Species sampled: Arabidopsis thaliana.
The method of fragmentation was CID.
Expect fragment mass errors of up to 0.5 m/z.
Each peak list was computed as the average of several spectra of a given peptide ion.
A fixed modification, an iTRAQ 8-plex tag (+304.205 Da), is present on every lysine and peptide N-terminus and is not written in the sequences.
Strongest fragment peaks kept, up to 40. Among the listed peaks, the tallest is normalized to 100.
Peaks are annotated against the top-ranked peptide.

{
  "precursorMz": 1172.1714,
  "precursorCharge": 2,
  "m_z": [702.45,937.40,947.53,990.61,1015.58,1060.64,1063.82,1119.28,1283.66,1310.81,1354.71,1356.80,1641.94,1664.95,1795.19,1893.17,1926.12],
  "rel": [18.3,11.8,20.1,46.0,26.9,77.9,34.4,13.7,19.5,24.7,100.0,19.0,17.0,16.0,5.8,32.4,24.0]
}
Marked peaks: 1354.71 b9, 1060.64 y8, 1893.17 b15, 1015.58 b6-H2O, 1310.81 y10, 1926.12 y15, 1283.66 b8, 702.45 b3, 1641.94 y13
Candidate sequences:
  IHFMLSSYAPVISAAK, probability 90%
Modifications: only the fixed ones | Backbone bonds with an ion: 6 of 15